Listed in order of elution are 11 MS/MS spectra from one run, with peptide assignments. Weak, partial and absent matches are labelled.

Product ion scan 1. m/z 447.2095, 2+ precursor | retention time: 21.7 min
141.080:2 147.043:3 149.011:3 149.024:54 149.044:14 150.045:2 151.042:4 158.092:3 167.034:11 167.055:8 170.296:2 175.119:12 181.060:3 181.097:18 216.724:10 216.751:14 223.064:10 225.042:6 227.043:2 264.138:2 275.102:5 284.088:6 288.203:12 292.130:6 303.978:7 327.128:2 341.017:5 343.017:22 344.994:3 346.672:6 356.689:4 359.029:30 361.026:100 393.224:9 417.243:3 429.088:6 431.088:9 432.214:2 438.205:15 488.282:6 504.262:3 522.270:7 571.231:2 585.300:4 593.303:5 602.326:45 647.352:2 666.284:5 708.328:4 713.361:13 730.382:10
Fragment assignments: 175.119 (y1+) | 393.224 (y3+) | 522.270 (y4+) | 593.303 (y5+) | 708.328 (y6+) | 284.088 (b3-NH3+) | 158.092 (a2+) | 438.205 (precursor-H2O++)
What it could be:
#1 QGDAEFAR, 0.90
Formula: C37H56N12O14
Explained intensity: 11%
Bond coverage: 5 of 7
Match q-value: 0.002
Precursor neutral mass: 892.404 Da
Order not shown by the fragments: Q1-G2, F6-A7

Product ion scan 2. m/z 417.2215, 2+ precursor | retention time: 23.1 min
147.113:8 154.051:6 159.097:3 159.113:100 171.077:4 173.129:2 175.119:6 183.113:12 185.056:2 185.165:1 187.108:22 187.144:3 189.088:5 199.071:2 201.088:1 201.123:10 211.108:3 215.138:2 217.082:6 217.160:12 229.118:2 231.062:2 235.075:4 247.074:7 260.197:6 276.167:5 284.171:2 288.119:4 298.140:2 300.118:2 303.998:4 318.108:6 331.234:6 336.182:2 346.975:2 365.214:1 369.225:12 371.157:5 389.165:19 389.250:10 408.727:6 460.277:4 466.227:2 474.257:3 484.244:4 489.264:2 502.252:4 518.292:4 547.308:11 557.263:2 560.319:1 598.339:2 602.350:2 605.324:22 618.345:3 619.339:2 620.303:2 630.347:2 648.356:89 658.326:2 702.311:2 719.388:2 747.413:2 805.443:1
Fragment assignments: 175.119 (y1+) | 276.167 (y2+) | 389.250 (y3+) | 518.292 (y4+) | 605.324 (y5+) | 229.118 (b2+) | 211.108 (b2-H2O+) | 298.140 (b3-H2O+) | 201.123 (a2+)
What it could be:
#1 EVSELTR, 0.85
#2 another sequence or form, 0.15
Formula: C34H60N10O14
Explained intensity: 13%
Bond coverage: 5 of 6
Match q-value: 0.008
Precursor neutral mass: 832.428 Da
Order not shown by the fragments: E1-V2
Apparently also in the isolation window: SVTSEAIK, charge 2, m/z 417.73; its peaks: 147.113 (y1+) | 187.108 (b2+) | 260.197 (y2+) | 331.234 (y3+) | 460.277 (y4+) | 547.308 (y5+) | 648.356 (y6+)

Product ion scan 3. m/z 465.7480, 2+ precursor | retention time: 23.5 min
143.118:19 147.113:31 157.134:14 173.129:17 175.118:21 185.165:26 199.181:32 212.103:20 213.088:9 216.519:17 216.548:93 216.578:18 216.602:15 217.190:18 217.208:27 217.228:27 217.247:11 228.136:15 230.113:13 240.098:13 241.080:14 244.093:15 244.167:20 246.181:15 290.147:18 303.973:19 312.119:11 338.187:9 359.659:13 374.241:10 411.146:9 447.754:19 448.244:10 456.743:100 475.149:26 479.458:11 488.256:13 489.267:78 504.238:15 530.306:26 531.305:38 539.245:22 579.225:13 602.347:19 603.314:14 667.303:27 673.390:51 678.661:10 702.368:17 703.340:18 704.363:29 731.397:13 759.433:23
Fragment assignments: 147.113 (y1+) | 246.181 (y2+) | 374.241 (y3+) | 489.267 (y4+) | 602.347 (y5+) | 673.390 (y6+) | 240.098 (b2-H2O+) | 241.080 (b2-NH3+) | 312.119 (b3-NH3+) | 539.245 (b5-H2O+) | 667.303 (b6-H2O+) | 230.113 (a2+) | 456.743 (precursor-H2O++)
What it could be:
#1 QEAIDQVK, 0.98
Formula: C39H67N11O15
Explained intensity: 34%
Bond coverage: 6 of 7
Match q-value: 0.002
Precursor neutral mass: 929.481 Da
Order not shown by the fragments: Q1-E2

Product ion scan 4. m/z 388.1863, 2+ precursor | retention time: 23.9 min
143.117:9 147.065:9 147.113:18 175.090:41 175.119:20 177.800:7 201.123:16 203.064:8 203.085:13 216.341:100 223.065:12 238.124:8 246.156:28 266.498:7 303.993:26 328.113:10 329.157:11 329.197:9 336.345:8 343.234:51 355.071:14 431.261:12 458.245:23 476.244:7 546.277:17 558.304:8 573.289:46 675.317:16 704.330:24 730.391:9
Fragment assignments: 147.113 (y1+) | 343.234 (y3+) | 573.289 (y5+) | 704.330 (y6+) | 203.085 (b2+) | 175.090 (a2+) | 328.113 (internal DDP)
What it could be:
#1 AMDDPVK, 0.70
#2 another sequence or form, 0.30
Precursor neutral mass: 774.358 Da

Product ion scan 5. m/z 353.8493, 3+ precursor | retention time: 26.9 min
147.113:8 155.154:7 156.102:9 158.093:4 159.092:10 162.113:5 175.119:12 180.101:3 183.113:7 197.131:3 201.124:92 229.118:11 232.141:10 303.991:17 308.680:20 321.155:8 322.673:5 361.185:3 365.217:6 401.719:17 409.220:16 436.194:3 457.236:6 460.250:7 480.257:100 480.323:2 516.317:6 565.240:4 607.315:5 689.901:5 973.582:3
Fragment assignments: 175.119 (y1+) | 232.141 (y2+) | 361.185 (y3+) | 460.250 (y4+) | 308.680 (y5++) | 401.719 (y6++) | 158.093 (y1-NH3+) | 457.236 (y7-NH3++) | 159.092 (immonium W)
What it could be:
#1 EQWRVEGR, 0.99
Formula: C45H70N16O14
Explained intensity: 21%
Bond coverage: 6 of 7
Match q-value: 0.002
Precursor neutral mass: 1058.526 Da
Order not shown by the fragments: E1-Q2

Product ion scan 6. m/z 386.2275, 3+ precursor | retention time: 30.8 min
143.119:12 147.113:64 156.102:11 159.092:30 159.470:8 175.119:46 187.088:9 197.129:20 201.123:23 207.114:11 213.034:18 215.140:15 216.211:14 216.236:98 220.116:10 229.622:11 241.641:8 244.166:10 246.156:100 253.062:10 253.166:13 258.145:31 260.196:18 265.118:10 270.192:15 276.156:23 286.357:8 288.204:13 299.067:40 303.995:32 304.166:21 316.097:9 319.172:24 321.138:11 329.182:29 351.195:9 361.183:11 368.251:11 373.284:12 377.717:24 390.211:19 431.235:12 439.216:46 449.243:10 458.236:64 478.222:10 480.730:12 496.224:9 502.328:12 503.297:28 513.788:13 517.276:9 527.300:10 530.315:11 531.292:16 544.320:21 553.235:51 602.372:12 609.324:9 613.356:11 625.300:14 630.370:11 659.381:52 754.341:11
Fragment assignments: 147.113 (y1+) | 260.196 (y2+) | 373.284 (y3+) | 502.328 (y4+) | 630.370 (y5+) | 270.192 (b2+) | 527.300 (b4+) | 449.243 (b7++) | 613.356 (y5-NH3+) | 513.788 (y8-NH3++) | 253.166 (b2-NH3+) | 319.172 (b5-H2O++)
What it could be:
#1 LRQEQELLK, 0.85
#2 another sequence or form, 0.15
Formula: C50H89N15O16
Explained intensity: 16%
Bond coverage: 6 of 8
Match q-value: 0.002
Precursor neutral mass: 1155.661 Da
Order not shown by the fragments: L1-R2, Q3-E4

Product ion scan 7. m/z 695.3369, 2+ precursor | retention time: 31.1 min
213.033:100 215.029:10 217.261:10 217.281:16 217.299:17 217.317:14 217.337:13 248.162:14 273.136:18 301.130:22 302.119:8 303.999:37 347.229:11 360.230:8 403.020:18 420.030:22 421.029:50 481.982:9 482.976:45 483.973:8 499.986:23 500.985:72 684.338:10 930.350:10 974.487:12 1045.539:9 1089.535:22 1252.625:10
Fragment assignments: 1089.535 (y10+) | 1252.625 (y11+) | 301.130 (b2+) | 684.338 (y7-H2O+) | 273.136 (a2+)
What it could be:
#1 HYHHIDPATGNK, 0.35
#2 another sequence or form, 0.65
Precursor neutral mass: 1388.659 Da

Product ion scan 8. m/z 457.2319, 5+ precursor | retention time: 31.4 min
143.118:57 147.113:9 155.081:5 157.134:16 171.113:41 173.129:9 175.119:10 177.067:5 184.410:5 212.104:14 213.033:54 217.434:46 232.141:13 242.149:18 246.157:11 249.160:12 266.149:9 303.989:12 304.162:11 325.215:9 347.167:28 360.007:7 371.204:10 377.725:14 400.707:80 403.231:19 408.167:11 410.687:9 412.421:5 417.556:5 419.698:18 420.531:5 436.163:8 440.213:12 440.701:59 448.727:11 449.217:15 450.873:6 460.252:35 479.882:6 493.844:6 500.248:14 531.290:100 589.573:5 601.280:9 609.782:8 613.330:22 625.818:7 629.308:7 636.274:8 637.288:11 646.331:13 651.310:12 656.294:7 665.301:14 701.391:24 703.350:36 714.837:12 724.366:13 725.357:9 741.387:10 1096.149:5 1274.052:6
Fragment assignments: 147.113 (y1+) | 371.204 (y3+) | 500.248 (y4+) | 613.330 (y5+) | 741.387 (y6+) | 417.556 (y12+++) | 714.837 (b15++) | 724.366 (y6-NH3+)
What it could be:
#1 VGSLDNAHHTPGGGQIQIESHK, 0.90
Formula: C96H152N32O33
Explained intensity: 9%
Bond coverage: 7 of 21
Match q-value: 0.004
Precursor neutral mass: 2281.123 Da
Order not shown by the fragments: V1-T10, P11-Q15, S20-H21

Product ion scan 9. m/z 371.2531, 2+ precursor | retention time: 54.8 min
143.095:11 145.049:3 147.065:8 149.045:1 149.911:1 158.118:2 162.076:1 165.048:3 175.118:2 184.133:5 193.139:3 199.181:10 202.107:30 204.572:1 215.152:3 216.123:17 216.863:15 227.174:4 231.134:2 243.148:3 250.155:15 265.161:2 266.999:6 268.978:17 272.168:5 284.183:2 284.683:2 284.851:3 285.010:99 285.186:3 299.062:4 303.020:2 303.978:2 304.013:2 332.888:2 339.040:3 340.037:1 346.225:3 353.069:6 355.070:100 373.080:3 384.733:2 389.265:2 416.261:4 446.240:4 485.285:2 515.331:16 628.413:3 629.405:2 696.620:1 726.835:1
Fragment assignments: 175.118 (y1+) | 416.261 (y4+) | 515.331 (y5+) | 628.413 (y6+) | 227.174 (b2+) | 199.181 (a2+)
What it could be:
#1 LLVGALR, 0.60
#2 another sequence or form, 0.40
Precursor neutral mass: 740.492 Da

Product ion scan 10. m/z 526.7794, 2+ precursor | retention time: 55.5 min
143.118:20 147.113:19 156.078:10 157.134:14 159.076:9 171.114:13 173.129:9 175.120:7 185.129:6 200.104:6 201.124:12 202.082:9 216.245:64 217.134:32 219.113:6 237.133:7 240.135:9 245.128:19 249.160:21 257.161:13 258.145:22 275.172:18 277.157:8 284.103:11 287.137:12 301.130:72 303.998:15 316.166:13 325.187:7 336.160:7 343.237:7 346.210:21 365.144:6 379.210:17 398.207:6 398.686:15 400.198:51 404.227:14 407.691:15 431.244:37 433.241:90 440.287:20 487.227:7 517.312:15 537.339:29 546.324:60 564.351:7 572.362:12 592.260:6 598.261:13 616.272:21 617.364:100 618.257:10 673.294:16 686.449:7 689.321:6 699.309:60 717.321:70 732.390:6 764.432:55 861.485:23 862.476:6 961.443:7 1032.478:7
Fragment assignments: -
What it could be: unidentified
Precursor neutral mass: 1051.544 Da

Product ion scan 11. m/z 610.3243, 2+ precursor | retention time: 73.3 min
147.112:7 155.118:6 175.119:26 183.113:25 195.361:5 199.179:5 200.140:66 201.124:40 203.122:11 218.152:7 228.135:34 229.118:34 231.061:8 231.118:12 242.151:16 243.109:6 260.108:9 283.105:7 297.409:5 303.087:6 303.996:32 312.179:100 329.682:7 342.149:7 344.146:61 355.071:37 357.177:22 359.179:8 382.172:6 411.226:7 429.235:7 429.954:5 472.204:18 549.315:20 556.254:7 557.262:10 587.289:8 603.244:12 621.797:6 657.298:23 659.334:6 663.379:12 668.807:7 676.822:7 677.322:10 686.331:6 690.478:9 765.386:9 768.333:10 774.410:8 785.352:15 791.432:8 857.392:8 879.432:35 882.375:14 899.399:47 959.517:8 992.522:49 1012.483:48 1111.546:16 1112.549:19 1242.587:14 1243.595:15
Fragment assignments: 175.119 (y1+) | 549.315 (y5+) | 765.386 (y7+) | 879.432 (y8+) | 992.522 (y9+) | 228.135 (b2+) | 200.140 (a2+)
What it could be:
#1 NIINTDGFGLR, 0.80
#2 another sequence or form, 0.20
Precursor neutral mass: 1218.634 Da

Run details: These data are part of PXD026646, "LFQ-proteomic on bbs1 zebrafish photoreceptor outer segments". Species: Danio rerio. Sample details: material: photoreceptor outer segments (retina); genotype: bbs1 knockout; time: adult, 5 months; extract: sucrose gradient enriched outer segments. enzyme=trypsin. Acquisition details: instrument Q Exactive HF, fragmentation HCD.